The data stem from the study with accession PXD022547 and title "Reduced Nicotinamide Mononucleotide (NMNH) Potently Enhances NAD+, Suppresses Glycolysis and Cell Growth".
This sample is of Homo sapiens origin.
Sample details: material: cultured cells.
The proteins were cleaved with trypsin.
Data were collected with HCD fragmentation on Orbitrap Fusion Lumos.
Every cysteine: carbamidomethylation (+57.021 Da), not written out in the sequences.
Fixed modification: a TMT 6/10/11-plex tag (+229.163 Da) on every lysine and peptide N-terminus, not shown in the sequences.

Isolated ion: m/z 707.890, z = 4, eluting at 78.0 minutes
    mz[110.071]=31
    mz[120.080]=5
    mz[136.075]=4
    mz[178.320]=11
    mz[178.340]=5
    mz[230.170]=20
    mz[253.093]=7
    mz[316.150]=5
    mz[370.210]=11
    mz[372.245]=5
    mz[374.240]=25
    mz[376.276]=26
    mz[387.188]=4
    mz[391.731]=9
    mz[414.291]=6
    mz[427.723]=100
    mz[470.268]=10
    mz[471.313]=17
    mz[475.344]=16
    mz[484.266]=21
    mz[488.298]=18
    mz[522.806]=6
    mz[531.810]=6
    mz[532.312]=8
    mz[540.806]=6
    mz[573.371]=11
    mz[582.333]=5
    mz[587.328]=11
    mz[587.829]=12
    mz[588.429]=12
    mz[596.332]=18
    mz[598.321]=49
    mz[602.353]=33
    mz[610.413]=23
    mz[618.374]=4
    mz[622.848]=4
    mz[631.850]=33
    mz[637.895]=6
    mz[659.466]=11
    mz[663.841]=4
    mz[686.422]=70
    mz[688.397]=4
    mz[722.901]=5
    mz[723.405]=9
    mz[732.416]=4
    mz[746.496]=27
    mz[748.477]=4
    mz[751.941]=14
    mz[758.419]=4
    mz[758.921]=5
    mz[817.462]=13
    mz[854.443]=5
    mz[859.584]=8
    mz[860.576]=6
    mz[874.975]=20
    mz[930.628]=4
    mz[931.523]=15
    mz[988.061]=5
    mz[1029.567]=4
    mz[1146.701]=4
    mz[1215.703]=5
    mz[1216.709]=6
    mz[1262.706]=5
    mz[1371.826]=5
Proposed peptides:
1. AAVMHDILDMMPEGIKQNK 99%
Chemical formula: C115[13C]12H213N28[15N]3O34S3; Monoisotopic mass: 2827.5367 Da; Backbone bonds with an ion: 14 of 18; Taxon: Homo sapiens
Annotation: 110.071 [imm. H], 230.170 [intact tag], 253.093 [int(HD)], 370.210 [b5(2+)], 372.245 [b2], 376.276 [y1], 427.723 [b6(2+)], 471.313 [b3], 484.266 [b7(2+)], 540.806 [b8(2+)], 573.371 [y6(2+)], 598.321 [b9(2+)], 602.353 [b4], 618.374 [y3], 637.895 [y7(2+)], 663.841 [b10(2+)], 686.422 [y8(2+)], 751.941 [y9(2+)], 817.462 [y10(2+)], 854.443 [b6], 874.975 [y11(2+)], 931.523 [y12(2+)], 988.061 [y13(2+)], 1371.826 [y8]
Apparently also in the isolation window: IAPVHIDSEAISALVK, 3+, precursor 707.76. Ions: 414.291 [b2], 475.344 [y2], 588.429 [y3], 610.413 [b4], 659.466 [y4], 746.496 [y5], 859.584 [y6], 1146.701 [y9]